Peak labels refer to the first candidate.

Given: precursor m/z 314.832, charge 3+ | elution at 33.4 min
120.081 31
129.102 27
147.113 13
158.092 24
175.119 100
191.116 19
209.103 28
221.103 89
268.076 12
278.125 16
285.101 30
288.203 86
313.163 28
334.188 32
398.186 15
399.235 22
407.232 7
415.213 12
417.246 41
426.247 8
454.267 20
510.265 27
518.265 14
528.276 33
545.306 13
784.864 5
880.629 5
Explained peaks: 175.12 = y1, 221.10 = b2-CH4SO, 288.20 = y2, 417.25 = y3, 528.28 = y4-NH3, 334.19 = b3-CH4SO, 285.10 = b2, 158.09 = y1-NH3, 399.24 = y3-H2O, 398.19 = b3, 545.31 = y4
Sequences that fit: {"M[+15.9949]HLQEIR": "very high, 99%"}
Elemental formula: C39H67N13O12S
Calculated monoisotopic mass: 941.4753 Da
From protein: DNA mismatch repair protein Msh3 (MSH3, P20585)
Organism: Homo sapiens
Measured neutral mass: 941.474 Da
Order not shown by the fragments: M1-H2

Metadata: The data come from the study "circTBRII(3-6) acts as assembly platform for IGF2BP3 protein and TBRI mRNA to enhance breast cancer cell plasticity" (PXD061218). The sample was prepared from Homo sapiens. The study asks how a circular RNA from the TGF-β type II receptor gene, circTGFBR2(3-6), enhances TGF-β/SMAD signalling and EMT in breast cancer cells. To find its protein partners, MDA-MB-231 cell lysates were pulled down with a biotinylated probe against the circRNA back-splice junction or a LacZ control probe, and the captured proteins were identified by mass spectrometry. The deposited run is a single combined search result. Sample details: strain: MDA-MB-231; material: cell lysate; extract: RNA pull-down with biotinylated antisense probe, on-bead tryptic digest. Proteolysis: trypsin. Instrument: Orbitrap Exploris 480 (fragmentation by HCD).